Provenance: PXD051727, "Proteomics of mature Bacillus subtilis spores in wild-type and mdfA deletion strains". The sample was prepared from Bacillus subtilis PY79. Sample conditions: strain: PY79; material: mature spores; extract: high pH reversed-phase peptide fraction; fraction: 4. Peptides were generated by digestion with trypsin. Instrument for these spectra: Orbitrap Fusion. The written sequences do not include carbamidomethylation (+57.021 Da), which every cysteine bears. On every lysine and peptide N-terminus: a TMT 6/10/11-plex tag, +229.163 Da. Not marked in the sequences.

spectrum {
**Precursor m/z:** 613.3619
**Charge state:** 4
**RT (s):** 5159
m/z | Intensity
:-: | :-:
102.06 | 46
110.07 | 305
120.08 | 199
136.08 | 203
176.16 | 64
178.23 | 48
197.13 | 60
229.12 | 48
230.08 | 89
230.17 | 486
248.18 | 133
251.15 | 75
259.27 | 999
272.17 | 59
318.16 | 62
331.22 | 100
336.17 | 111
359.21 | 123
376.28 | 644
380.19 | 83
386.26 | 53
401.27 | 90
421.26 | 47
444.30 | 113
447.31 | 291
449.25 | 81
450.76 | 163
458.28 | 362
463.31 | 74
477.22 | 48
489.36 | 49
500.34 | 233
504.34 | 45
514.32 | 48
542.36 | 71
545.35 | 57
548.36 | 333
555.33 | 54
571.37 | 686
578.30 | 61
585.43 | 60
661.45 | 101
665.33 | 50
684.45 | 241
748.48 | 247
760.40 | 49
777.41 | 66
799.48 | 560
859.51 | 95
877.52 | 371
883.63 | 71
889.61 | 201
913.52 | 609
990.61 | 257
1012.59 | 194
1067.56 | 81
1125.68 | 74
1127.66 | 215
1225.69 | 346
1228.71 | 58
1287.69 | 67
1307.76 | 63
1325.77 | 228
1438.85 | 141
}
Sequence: EVIIDNVIPTHLESLTAK
Match confidence: 99%
Modifications: only the fixed ones; Precursor error: -0.5 ppm; Share of listed intensity explained: 67%; Bonds covered: 17 of 17; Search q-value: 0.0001; Species: Bacillus subtilis; Neutral mass: 2449.418 Da
Peak annotations: immonium E = 102.06 | immonium H = 110.07 | ID internal = 229.12 | DN internal = 230.08 | intact tag = 230.17 | HL internal = 251.15 | PTH-H2O internal = 318.16 | a1 = 331.22 | PTH internal = 336.17 | b1 = 359.21 | y1 = 376.28 | HLE internal = 380.19 | y2 = 447.31 | IPTH internal = 449.25 | b2 = 458.28 | y3 = 548.36 | y8-H2O++ = 555.33 | b3 = 571.37 | PTHLE internal = 578.30 | y4 = 661.45 | PTHLES internal = 665.33 | b4 = 684.45 | y5 = 748.48 | b5 = 799.48 | y6-H2O = 859.51 | y6 = 877.52 | b6 = 913.52 | y7 = 990.61 | b7 = 1012.59 | b8 = 1125.68 | y8 = 1127.66 | y9 = 1228.71 | y10-H2O = 1307.76 | y10 = 1325.77 | y11 = 1438.85